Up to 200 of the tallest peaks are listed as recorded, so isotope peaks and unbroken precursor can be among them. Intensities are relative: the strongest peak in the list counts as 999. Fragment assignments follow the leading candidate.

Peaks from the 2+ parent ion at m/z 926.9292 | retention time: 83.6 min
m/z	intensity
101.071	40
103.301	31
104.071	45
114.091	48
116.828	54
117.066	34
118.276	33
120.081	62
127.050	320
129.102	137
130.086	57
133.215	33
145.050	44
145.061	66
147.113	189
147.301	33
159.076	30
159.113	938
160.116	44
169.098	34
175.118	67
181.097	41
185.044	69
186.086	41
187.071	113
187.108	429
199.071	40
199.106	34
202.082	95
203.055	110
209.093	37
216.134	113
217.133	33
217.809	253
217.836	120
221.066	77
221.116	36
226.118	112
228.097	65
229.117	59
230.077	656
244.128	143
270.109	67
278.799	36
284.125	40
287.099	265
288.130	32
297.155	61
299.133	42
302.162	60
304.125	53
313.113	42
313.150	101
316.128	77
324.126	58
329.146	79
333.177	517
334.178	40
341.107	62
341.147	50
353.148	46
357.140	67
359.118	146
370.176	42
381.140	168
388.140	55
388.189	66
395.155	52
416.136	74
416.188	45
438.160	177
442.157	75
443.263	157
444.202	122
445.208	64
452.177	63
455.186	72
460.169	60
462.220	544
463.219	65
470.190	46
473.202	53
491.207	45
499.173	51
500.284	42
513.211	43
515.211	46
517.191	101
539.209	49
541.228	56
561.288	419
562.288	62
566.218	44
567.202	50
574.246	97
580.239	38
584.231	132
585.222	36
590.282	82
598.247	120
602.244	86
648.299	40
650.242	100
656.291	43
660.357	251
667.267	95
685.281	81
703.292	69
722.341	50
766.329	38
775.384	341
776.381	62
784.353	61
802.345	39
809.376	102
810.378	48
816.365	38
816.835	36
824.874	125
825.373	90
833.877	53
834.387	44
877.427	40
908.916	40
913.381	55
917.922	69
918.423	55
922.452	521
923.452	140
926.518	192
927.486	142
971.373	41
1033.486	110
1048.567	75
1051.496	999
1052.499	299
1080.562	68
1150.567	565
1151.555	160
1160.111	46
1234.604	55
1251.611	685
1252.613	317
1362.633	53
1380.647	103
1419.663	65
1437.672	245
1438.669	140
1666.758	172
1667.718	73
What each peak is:
| m/z | ion |
|---|---|
| 147.113 | y1 +K |
| 333.177 | y3 +GE |
| 462.220 | y4 +E |
| 561.288 | y5 +V |
| 660.357 | y6 +V |
| 775.384 | y7 +D |
| 922.452 | y8 +F |
| 1051.496 | y9 +E |
| 1150.567 | y10 +V |
| 1251.611 | y11 +T |
| 1380.647 | y12 +E |
| 1437.672 | y13 +G |
| 1666.758 | y15 +GD[+57.0215] |
| 833.877 | y15++ |
| 187.108 | b2 +SV |
| 244.128 | b3 +G |
| 473.202 | b5 +D[+57.0215]G |
| 602.244 | b6 +E |
| 703.292 | b7 +T |
| 129.102 | y1-H2O |
| 130.086 | y1-NH3 |
| 1033.486 | y9-H2O |
| 1362.633 | y12-H2O |
| 1419.663 | y13-H2O |
| 824.874 | y15-H2O++ |
| 169.098 | b2-H2O |
| 226.118 | b3-H2O |
| 455.186 | b5-H2O |
| 584.231 | b6-H2O |
| 685.281 | b7-H2O |
| 784.353 | b8-H2O |
| 159.113 | a2 |
| 216.134 | a3 |
| 445.208 | a5 |
| 574.246 | a6 |
| 917.922 | p-H2O++ |
| 159.076 | GE-CO internal |
| 187.071 | GE internal |
| 202.082 | GD[+57.0215]-CO internal |
| 229.117 | VE internal |
| 230.077 | GD[+57.0215] internal |
| 287.099 | GD[+57.0215]G internal |
| 329.146 | VGD[+57.0215] internal |
| 341.107 | D[+57.0215]GE-H2O internal |
| 359.118 | D[+57.0215]GE internal |
| 460.169 | D[+57.0215]GET internal |
| 120.081 | imm(F) |
| 160.116 | a2 isotope |
| 334.178 | y3 isotope |
| 562.288 | y5 isotope |
| 776.381 | y7 isotope |
| 825.373 | y15-H2O++ isotope |
| 918.423 | p-H2O++ isotope |
| 923.452 | y8 isotope |
| 1052.499 | y9 isotope |
| 1252.613 | y11 isotope |
| 1438.669 | y13 isotope |
Best candidate: SVGD[+57.0215]GETVEFDVVEGEK, 85% or anything else, 15%
Calculated monoisotopic mass: 1851.8374 Da
Error: +3.5 ppm
Share of listed intensity explained: 65%
Bonds covered: 14 of 16
Order not shown by the fragments: S1-V2, G15-E16

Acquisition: The biological source of the sample is Homo sapiens. Digestion of the proteins employed trypsin. Fragmentation: HCD; instrument: Q Exactive HF.